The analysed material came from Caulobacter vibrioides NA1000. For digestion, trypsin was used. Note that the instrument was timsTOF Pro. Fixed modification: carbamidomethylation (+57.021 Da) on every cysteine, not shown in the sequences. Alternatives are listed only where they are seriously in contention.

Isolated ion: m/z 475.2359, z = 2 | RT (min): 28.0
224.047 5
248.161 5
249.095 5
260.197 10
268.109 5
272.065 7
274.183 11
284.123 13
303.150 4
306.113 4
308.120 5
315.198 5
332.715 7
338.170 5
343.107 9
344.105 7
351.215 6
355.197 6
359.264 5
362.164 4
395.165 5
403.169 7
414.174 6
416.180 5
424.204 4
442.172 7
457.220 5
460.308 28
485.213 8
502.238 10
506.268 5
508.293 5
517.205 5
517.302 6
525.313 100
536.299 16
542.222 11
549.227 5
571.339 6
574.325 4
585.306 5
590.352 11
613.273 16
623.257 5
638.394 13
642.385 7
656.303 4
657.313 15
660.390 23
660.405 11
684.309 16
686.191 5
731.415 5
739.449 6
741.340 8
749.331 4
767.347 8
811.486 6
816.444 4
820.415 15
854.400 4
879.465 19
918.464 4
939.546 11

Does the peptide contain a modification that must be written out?
Nope.

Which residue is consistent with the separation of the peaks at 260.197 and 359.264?
Gap: 99.067 | Match: valine (V) | Residue mass: 99.068

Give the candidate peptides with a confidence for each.
ECAETVLK [0.99]

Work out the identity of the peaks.
y2 = 260.197; b2-H2O = 272.065; b3-H2O = 343.107; y3 = 359.264; y4 = 460.308; y5-H2O = 571.339; y6-H2O = 642.385; y6 = 660.390; y7 = 820.415